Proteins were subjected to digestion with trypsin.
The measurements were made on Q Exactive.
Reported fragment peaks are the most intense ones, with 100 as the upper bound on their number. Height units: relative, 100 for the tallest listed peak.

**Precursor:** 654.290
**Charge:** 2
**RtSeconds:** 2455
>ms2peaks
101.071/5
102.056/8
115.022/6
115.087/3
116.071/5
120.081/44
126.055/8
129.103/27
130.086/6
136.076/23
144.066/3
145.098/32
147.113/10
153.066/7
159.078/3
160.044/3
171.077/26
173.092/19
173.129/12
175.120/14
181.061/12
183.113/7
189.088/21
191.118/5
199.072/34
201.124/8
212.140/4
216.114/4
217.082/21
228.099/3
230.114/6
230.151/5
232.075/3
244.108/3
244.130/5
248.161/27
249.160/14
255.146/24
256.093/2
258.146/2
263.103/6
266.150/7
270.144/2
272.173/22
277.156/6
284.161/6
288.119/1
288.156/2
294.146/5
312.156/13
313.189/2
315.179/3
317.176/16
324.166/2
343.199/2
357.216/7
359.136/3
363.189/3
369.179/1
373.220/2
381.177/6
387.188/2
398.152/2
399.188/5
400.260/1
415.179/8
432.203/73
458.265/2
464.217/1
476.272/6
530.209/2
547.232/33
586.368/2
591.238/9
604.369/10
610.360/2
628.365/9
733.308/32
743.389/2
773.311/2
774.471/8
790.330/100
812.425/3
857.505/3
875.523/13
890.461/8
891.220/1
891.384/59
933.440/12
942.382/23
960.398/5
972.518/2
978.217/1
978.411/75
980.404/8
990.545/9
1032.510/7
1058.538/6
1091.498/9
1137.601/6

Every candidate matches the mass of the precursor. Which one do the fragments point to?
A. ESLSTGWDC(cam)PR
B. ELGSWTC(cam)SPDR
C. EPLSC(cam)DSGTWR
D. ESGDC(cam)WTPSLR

It's A: ESLSTGWDC(cam)PR. Compare the matched b and y ions: 10 for A, 2 for B, 1 for C and 3 for D.

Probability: 99%
Explained peaks: 175.120 -> y1, 272.173 -> y2, 432.203 -> y3, 547.232 -> y4, 733.308 -> y5, 790.330 -> y6, 891.384 -> y7, 978.411 -> y8, 1091.498 -> y9, 217.082 -> b2, 255.146 -> y2-17, 415.179 -> y3-17, 530.209 -> y4-17, 773.311 -> y6-17, 960.398 -> y8-18, 199.072 -> b2-18, 312.156 -> b3-18, 399.188 -> b4-18, 102.056 -> a1, 189.088 -> a2, 159.078 -> internal TG, 173.129 -> internal SL-28, 183.113 -> internal SL-18, 201.124 -> internal SL, 216.114 -> internal GW-28, 244.108 -> internal GW, 270.144 -> internal SLS-18, 288.156 -> internal SLS, 359.136 -> internal GWD